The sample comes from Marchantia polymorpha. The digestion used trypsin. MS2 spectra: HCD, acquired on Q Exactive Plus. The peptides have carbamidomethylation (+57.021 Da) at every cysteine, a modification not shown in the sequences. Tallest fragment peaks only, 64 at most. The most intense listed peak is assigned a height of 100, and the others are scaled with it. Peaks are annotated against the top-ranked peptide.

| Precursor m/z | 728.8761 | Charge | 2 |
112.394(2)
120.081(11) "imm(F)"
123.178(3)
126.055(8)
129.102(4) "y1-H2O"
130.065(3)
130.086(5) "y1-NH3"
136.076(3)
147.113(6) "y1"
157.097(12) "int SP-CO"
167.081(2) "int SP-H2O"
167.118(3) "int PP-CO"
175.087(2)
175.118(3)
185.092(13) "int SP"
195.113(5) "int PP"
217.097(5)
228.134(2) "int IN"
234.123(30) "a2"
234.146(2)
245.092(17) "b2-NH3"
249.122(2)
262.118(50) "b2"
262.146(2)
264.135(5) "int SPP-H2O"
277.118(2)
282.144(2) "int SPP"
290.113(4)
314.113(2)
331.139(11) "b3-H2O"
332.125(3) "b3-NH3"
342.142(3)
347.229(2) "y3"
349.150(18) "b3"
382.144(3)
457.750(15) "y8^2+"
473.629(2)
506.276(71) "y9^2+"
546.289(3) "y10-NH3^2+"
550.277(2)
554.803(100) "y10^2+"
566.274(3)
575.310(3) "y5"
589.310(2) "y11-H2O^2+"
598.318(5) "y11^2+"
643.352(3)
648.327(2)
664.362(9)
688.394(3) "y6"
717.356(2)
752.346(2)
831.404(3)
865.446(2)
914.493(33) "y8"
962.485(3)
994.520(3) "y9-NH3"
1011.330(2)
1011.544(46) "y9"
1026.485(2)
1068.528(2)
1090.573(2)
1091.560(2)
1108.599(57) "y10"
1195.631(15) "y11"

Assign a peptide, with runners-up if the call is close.
* NFSPPPEINNSIK (0.99)

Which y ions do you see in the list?
y1, y3, y5, y6, y8, y9, y10 and y11.